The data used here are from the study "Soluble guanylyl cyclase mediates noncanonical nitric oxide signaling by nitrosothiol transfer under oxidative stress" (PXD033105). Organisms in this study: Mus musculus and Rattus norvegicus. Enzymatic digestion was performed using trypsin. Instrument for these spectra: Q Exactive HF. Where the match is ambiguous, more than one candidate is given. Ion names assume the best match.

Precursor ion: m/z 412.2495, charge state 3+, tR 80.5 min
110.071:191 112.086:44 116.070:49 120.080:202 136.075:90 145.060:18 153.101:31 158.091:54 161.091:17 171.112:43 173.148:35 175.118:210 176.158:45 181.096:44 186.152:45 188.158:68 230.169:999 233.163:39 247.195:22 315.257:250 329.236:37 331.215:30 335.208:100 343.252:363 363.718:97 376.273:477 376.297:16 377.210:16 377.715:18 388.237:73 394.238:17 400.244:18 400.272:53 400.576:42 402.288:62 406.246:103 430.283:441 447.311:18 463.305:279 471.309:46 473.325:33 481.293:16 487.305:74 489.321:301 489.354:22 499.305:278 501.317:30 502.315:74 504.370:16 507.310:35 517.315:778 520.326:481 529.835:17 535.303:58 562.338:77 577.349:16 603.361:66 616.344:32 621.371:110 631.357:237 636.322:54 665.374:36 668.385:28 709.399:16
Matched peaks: tag ion 230.169, b3 517.315, y3 520.326, y1 376.273, b2 430.283, b1 343.252, a3 489.321, y2 463.305, b3-H2O 499.305, a1 315.257, y4 621.371, precursor-H2O+++ 406.246, y3-H2O 502.315, y4-H2O 603.361, a2 402.288, internal GS 145.060
Proposed peptides:
1. (tmt)-ISSPTGSK(tmt): very high, 99%
Modifications: a TMT 6/10/11-plex tag on the N-terminus and a TMT 6/10/11-plex tag on K8
Calculated mass: 1233.7334 Da
Share of listed intensity explained: 66%
Backbone bonds with an ion: 7 of 7
Residues whose order the peaks leave open: none